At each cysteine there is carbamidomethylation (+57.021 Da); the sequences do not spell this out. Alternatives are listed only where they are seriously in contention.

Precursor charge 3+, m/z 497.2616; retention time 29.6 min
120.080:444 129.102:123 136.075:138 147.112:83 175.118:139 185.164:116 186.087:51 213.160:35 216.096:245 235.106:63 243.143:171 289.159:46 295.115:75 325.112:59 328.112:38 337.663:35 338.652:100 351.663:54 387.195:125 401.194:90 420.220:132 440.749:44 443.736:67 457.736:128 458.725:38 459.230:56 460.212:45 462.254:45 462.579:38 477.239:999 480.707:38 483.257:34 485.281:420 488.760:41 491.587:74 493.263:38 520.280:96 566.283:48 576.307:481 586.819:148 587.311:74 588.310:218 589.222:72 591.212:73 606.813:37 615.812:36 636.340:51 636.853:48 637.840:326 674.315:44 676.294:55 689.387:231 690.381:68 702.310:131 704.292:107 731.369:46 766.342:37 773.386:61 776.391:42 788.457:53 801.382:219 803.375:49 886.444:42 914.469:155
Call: SQVHDIVLVGGSTR and a sodium ion in place of a proton (+21.982 Da), position not fixed by the fragments [0.90]
From protein: Heat shock protein hsp-1 (hsp-1, P09446); Species: Caenorhabditis elegans
Ions assigned: 175.118 -> y1, 185.164 -> internal IV-CO, 213.160 -> internal IV, 216.096 -> b2, 295.115 -> b5(2+), 351.663 -> b6(2+), 401.194 -> b7(2+), 420.220 -> y4, 457.736 -> b8(2+), 459.230 -> y5-H2O, 460.212 -> y5-NH3, 477.239 -> y5, 491.587 -> precursor-NH3(3+), 576.307 -> y6, 588.310 -> y11(2+), 589.222 -> b5, 637.840 -> y12(2+), 674.315 -> a6, 689.387 -> y7, 702.310 -> b6, 773.386 -> a7, 788.457 -> y8, 801.382 -> b7, 914.469 -> b8

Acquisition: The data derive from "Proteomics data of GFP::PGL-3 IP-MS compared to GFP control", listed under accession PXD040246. Sample source (organism): Caenorhabditis elegans. Recorded for this sample: material: embryos; treatment: heat stress (26 °C); extract: GFP-Trap immunoprecipitation. Proteolysis was carried out with trypsin. Note that the data were acquired on Orbitrap Exploris 480 with HCD fragmentation.